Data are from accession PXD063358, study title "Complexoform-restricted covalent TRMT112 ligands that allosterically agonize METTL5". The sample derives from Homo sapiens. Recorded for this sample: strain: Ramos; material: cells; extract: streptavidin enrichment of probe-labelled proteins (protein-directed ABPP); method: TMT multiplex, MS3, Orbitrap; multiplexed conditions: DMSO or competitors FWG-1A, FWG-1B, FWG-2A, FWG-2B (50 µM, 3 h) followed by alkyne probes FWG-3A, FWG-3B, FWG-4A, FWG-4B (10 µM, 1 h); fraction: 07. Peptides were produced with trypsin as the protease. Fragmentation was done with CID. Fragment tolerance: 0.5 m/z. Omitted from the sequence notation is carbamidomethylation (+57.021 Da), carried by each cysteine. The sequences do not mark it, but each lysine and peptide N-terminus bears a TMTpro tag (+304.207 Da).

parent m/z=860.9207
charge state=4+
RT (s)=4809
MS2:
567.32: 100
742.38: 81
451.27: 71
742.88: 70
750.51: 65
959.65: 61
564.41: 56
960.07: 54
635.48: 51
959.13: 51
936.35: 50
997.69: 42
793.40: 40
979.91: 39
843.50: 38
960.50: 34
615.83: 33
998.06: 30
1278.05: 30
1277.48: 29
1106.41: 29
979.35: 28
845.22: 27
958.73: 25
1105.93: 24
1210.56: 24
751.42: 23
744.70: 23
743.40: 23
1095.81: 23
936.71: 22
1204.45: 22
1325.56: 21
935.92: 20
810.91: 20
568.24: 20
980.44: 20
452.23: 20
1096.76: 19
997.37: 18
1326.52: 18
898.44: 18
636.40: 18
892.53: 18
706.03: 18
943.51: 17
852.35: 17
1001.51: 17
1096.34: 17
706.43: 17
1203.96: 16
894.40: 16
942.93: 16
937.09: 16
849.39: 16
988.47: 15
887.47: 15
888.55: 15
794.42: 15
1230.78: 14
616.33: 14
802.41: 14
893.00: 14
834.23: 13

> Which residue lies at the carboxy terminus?
Lysine, i.e. K.

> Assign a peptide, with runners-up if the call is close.
FDPETNSDDACTYHPGVPVFHDALK
Probability correct: 99%
Competing matches: -

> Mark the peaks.
567.32 [b2], 742.38 [y11 2+], 451.27 [y1], 750.51 [y4], 564.41 [y2], 960.07 [b23 3+], 635.48 [y3], 959.13 [y23 3+], 936.35 [b22 3+], 793.40 [b4], 979.91 [b14 2+], 615.83 [y8 2+], 1278.05 [b20 2+], 1105.93 [b17 2+], 1210.56 [b8], 751.42 [y4 isotope], 744.70 [y17 3+], 1325.56 [b9], 810.91 [y12 2+], 568.24 [b2 isotope], 1326.52 [b9 isotope], 892.53 [y13 2+], 943.51 [y14 2+], 1203.96 [b19 2+], 894.40 [b5], 887.47 [y5], 794.42 [b4 isotope], 1230.78 [y8]